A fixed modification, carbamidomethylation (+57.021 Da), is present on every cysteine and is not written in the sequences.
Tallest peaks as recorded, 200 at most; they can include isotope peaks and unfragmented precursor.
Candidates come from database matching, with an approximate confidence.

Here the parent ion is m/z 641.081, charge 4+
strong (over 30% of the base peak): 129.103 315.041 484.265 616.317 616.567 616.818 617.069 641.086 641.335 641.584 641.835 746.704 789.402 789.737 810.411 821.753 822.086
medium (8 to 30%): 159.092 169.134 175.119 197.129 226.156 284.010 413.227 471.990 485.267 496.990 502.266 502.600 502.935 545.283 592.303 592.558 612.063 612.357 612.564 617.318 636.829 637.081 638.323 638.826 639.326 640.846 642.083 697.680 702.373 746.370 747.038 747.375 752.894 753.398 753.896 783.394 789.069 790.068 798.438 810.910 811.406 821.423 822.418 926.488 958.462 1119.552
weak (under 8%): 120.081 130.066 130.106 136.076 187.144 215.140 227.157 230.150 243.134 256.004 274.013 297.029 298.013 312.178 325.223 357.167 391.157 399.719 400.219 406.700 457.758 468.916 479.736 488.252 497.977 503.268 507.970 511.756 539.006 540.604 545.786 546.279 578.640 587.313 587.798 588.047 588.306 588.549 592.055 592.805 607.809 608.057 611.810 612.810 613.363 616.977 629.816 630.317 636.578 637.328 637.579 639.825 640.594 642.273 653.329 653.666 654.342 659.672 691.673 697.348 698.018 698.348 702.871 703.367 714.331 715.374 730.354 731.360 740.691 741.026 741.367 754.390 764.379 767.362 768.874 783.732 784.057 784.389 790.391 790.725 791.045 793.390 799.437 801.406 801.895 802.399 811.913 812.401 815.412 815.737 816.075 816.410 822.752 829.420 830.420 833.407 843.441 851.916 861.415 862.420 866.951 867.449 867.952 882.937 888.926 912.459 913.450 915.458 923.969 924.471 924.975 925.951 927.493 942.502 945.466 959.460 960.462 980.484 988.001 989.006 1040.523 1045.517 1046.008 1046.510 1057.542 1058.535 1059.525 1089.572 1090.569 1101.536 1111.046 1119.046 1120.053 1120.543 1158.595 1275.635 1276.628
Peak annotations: 175.119 (y1), 312.178 (y2), 413.227 (y3), 484.265 (y4), 612.357 (y5), 798.438 (y6), 399.719 (y6++), 926.488 (y7), 1089.572 (y8), 545.283 (y8++), 1275.635 (y9), 638.323 (y9++), 702.373 (y10++), 752.894 (y11++), 502.266 (y11+++), 810.411 (y12++), 540.604 (y12+++), 866.951 (y13++), 923.969 (y14++), 616.317 (y14+++), 988.001 (y15++), 1045.517 (y16++), 697.348 (y16+++), 1119.046 (y17++), 746.370 (y17+++), 789.069 (y18+++), 592.055 (y18++++), 821.423 (y19+++), 197.129 (b2), 325.223 (b3), 587.313 (b5), 715.374 (b6), 829.420 (b7), 942.502 (b8), 1057.542 (b9), 1158.595 (b10), 629.816 (y9-NH3++), 801.406 (y12-H2O++), 801.895 (y12-NH3++), 915.458 (y14-NH3++), 406.700 (b7-NH3++), 1040.523 (b9-NH3), 169.134 (a2), 636.578 (precursor-H2O++++), 636.829 (precursor-NH3++++), 641.086 (precursor++++), 226.156 (int. PK), 230.150 (int. TK), 488.252 (int. PKFD), 730.354 (int. PKFDQN), 120.081 (F immonium), 136.076 (Y immonium), 159.092 (W immonium), 227.157 (int. PK isotope), 400.219 (y6++ isotope), 485.267 (y4 isotope), 502.600 (y11+++ isotope), 502.935 (y11+++ 2nd isotope), 503.268 (y11+++ 3rd isotope), 545.786 (y8++ isotope), 592.303 (y18++++ isotope), 592.558 (y18++++ 2nd isotope), 592.805 (y18++++ 3rd isotope), 613.363 (y5 isotope), 637.081 (precursor-NH3++++ isotope), 637.328 (precursor-NH3++++ 2nd isotope), 637.579 (precursor-NH3++++ 3rd isotope), 638.826 (y9++ isotope), 639.326 (y9++ 2nd isotope), 639.825 (y9++ 3rd isotope), 641.335 (precursor++++ isotope), 641.584 (precursor++++ 2nd isotope), 641.835 (precursor++++ 3rd isotope), 697.680 (y16+++ isotope), 698.018 (y16+++ 2nd isotope), 698.348 (y16+++ 3rd isotope), 702.871 (y10++ isotope), 703.367 (y10++ 2nd isotope), 731.360 (int. PKFDQN isotope), 746.704 (y17+++ isotope), 747.038 (y17+++ 2nd isotope), 747.375 (y17+++ 3rd isotope), 753.398 (y11++ isotope), 753.896 (y11++ 2nd isotope), 789.402 (y18+++ isotope), 789.737 (y18+++ 2nd isotope), 790.068 (y18+++ 3rd isotope), 799.437 (y6 isotope), 802.399 (y12-NH3++ isotope), 810.910 (y12++ isotope), 811.406 (y12++ 2nd isotope), 811.913 (y12++ 3rd isotope), 821.753 (y19+++ isotope), 822.086 (y19+++ 2nd isotope), 822.418 (y19+++ 3rd isotope), 830.420 (b7 isotope), 867.449 (y13++ isotope), 867.952 (y13++ 2nd isotope), 924.471 (y14++ isotope), 924.975 (y14++ 2nd isotope), 927.493 (y7 isotope), 1090.569 (y8 isotope), 1119.552 (y17++ isotope), 1120.053 (y17++ 2nd isotope)
Assignment: VPKFDQNLDTKWYQWKATHR (confidence 99%)
Molecular formula: C119H173N33O31
Monoisotopic mass: 2560.2975 Da
Cleavages seen: 19 of 19
Source protein: Cathepsin L2 (CTSV, O60911)
Protein positions: 18-37
Protein's organism: Homo sapiens
Precursor neutral mass: 2560.295 Da

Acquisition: Species of origin: Homo sapiens. Fragmentation was done with HCD.